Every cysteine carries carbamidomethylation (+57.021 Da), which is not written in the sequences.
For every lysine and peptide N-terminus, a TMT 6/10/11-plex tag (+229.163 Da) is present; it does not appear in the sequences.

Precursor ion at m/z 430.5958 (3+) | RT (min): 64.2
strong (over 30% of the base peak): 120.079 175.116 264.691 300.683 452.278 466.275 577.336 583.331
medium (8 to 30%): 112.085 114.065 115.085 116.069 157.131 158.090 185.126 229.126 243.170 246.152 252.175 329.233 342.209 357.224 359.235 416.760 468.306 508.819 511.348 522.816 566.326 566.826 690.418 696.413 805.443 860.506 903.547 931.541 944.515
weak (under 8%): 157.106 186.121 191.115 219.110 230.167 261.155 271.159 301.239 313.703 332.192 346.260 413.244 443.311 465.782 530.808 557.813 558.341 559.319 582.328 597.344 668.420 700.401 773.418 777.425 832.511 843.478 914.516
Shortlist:
1. VRDLFALAR (almost certain, 99%)
Molecular formula: C56[13C]4H101N16[15N]O14
Monoisotopic mass: 1288.7818 Da
From protein: Mitochondrial inner membrane m-AAA protease component AFG3L2 (Afg3l2, Q8JZQ2)
Position in protein: 388-396
What each peak is:
112.09: immonium R-NH3
120.08: immonium F
157.11: y1-H2O
157.13: internal-AL-CO
158.09: y1-NH3
175.12: y1
185.13: internal-AL
191.12: internal-FA-CO
219.11: internal-FA
229.13: y2-NH3
230.17: whole tag
243.17: b2(2+)
246.15: y2
261.16: internal-LF
300.68: b3(2+)
301.24: a1
329.23: b1
332.19: internal-LFA
342.21: y3-NH3
357.22: b4(2+)
359.24: y3
413.24: y4-NH3
466.28: b6(2+)
468.31: b2-NH3
522.82: b7(2+)
577.34: y5
583.33: b3-NH3
690.42: y6
696.41: b4-NH3
805.44: y7
832.51: a5
843.48: b5-NH3
860.51: b5
903.55: a6
914.52: b6-NH3
931.54: b6
944.52: y8-NH3

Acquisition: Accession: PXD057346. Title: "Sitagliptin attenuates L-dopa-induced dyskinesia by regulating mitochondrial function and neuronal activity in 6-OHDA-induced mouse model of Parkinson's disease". Sample source (organism): Mus musculus. The sample: run type: fraction series; material: striatum; mixed conditions: vehicle + L-dopa and sitagliptin + L-dopa; fraction: fraction 01. Enzyme: trypsin. Precursors were fragmented using HCD; instrument: Orbitrap Exploris 240.